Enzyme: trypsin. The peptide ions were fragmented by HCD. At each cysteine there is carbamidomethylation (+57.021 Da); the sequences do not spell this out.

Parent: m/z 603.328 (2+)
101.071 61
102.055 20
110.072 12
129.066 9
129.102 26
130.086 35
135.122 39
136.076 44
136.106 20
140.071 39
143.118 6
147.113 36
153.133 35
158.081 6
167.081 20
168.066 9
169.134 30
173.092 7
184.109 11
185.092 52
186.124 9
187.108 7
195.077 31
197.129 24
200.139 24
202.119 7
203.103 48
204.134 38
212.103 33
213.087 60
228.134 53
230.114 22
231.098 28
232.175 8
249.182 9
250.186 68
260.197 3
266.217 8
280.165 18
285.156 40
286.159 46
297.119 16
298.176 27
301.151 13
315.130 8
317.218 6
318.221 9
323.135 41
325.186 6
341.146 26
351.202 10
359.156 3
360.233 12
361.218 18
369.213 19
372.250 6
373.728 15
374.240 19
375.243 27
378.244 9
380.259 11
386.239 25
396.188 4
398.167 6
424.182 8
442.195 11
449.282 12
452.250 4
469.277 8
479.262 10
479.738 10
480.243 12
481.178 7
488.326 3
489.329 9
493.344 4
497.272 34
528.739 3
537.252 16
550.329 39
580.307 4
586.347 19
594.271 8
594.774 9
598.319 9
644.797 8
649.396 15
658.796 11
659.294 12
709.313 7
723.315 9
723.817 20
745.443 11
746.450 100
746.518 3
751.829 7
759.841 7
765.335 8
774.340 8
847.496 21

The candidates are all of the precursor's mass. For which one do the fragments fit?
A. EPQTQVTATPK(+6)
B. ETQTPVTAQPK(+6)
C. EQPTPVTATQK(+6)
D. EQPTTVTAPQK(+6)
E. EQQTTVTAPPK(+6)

B (ETQTPVTAQPK(+6)). Matched b and y ion counts: 2 for A, 11 for B, 1 for C, 5 for D and 2 for E.

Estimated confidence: high
Fragment assignments:
746.450 y_7
250.186 y_2
101.071 imm Q
213.087 b_2-H2O
203.103 a_2
550.329 y_5
135.122 y_1-H2O
153.133 y_1
497.272 internal PVTAQ
231.098 b_2
298.176 internal TPV
341.146 b_3-H2O
847.496 y_8
136.106 y_1-NH3
102.055 a_1
369.213 internal PVTA
280.165 internal TPV-H2O
361.218 y_3-NH3
373.728 y_7++
649.396 y_6
301.151 internal TAQ
360.233 y_3-H2O
449.282 y_4
442.195 b_4-H2O
378.244 y_3
232.175 y_2-H2O
359.156 b_3